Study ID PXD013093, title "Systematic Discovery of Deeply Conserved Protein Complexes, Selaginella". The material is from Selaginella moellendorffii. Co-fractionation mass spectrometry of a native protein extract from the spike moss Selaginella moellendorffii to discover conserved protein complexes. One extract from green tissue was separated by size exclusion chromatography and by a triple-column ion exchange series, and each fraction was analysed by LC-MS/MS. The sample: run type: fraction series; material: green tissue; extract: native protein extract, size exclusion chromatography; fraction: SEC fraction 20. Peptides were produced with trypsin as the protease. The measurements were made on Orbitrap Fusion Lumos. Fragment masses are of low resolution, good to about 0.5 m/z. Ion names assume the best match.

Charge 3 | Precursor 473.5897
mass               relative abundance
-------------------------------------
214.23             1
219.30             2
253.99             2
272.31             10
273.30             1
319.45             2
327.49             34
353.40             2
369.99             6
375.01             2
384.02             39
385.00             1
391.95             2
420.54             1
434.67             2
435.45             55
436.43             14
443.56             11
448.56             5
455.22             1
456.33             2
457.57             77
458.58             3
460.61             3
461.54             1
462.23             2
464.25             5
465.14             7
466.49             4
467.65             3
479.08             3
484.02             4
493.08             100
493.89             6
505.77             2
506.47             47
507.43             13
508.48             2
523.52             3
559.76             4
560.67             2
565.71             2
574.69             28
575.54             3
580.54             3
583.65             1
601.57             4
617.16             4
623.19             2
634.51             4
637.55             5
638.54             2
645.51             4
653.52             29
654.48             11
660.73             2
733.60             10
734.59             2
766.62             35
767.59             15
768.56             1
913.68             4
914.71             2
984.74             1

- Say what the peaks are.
  y(2): 272.31
y(3): 435.45
y(4): 506.47
y(5): 653.52
y(5)²⁺: 327.49
b(4): 466.49
b(5): 523.52
b(6): 580.54
b(7): 637.55
b(7)²⁺: 319.45
b(8): 766.62
b(8)²⁺: 384.02
b(9): 913.68
b(9)²⁺: 457.57
b(10)²⁺: 493.08
b(10)-H2O²⁺: 484.02
b(11)²⁺ or y(11)-H2O²⁺: 574.69
y(3) 13C: 436.43
y(4) 13C: 507.43
b(7) 13C: 638.54
y(5) 13C: 654.48
b(8) 13C: 767.59
b(9) 13C: 914.71

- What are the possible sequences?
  {"RPVLGGGEFAYPR": "99%"}